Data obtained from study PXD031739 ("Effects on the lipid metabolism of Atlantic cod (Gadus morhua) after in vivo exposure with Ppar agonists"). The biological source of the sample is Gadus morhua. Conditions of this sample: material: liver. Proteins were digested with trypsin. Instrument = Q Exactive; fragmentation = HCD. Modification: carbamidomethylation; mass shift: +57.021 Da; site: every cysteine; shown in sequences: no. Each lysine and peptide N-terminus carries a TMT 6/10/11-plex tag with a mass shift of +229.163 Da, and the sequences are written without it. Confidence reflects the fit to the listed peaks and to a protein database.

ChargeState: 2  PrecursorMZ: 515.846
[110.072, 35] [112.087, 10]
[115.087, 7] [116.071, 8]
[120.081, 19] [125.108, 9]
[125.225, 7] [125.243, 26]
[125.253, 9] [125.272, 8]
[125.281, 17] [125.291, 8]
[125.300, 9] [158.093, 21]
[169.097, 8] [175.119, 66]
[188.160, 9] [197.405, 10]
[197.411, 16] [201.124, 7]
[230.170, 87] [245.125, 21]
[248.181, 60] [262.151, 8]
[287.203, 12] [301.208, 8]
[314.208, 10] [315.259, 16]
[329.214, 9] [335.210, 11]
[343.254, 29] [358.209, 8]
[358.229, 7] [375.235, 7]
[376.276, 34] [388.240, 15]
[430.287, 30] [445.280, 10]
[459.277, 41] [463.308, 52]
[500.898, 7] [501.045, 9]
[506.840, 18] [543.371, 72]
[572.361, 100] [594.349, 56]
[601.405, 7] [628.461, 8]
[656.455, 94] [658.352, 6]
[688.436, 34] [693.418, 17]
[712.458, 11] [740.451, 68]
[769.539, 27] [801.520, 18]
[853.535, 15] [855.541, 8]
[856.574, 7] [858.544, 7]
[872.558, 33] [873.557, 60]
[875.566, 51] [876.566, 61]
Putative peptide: LSLLLSR (tentative); alternatively LSLLISR (tentative)
Explained peaks under the best match:
  175.119 y(1)
  262.151 y(2)
  375.235 y(3)
  601.405 y(5)
  301.208 y(5)++
  688.436 y(6)
  343.254 b(1)
  430.287 b(2)
  543.371 b(3)
  656.455 b(4)
  769.539 b(5)
  856.574 b(6)
  158.093 y(1)-NH3
  245.125 y(2)-NH3
  358.209 y(3)-NH3
  315.259 a(1)
  628.461 a(4)
  506.840 precursor-H2O++
  314.208 SLL internal
  112.087 R-NH3 immonium
  230.170 intact tag